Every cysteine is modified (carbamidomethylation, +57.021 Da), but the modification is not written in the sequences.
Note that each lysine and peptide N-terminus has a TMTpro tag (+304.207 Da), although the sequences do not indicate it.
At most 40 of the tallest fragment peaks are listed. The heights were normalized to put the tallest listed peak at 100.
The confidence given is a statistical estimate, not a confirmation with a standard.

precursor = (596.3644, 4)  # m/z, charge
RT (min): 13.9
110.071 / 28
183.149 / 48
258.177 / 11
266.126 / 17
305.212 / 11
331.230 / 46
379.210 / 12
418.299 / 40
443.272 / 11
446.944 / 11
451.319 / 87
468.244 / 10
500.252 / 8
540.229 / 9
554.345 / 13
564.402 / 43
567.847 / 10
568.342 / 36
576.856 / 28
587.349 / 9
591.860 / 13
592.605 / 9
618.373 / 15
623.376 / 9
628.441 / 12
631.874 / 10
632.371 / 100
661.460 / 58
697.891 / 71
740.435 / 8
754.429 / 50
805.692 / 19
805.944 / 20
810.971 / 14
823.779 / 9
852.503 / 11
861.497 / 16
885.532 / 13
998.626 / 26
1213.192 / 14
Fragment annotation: 632.371: b8++ | 451.319: y1+ | 697.891: b9++ | 661.460: y3+ | 754.429: b10++ | 331.230: y3++ | 564.402: y2+ | 418.299: b1+ | 568.342: b7++ | 110.071: Imm-H | 998.626: b6+ | 266.126: int(HQ) | 861.497: b12++ | 810.971: b11++ | 591.860: p-H2O++++ | 885.532: b5+ | 628.441: b3+ | 379.210: int(LHQ) | 852.503: b12-H2O++ | 305.212: intact tag | 468.244: int(PLQE) | 623.376: y13+++
Putative peptide: IPLQELHQMILTPIK [0.99]
Modified residues: only the fixed ones
Molecular formula: C98[13C]14H190N22[15N]4O27S
Error: -3.4 ppm
Explained intensity: 73%
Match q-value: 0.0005
Protein: Protein Smaug homolog 1 (SAMD4A, Q9UPU9)
Protein positions: 402-416
Taxon: Homo sapiens
Measured neutral mass: 2381.428 Da
Residues the ladder does not order: Q4-E5

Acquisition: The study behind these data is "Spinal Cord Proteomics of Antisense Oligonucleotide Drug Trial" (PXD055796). This one is from Homo sapiens. Experimental condition: run type: fraction series; material: spinal cord tissue; extract: high-pH reversed-phase peptide fraction; fraction: 49. Proteolysis was carried out with trypsin. Note that the data were acquired on Orbitrap Astral with HCD fragmentation.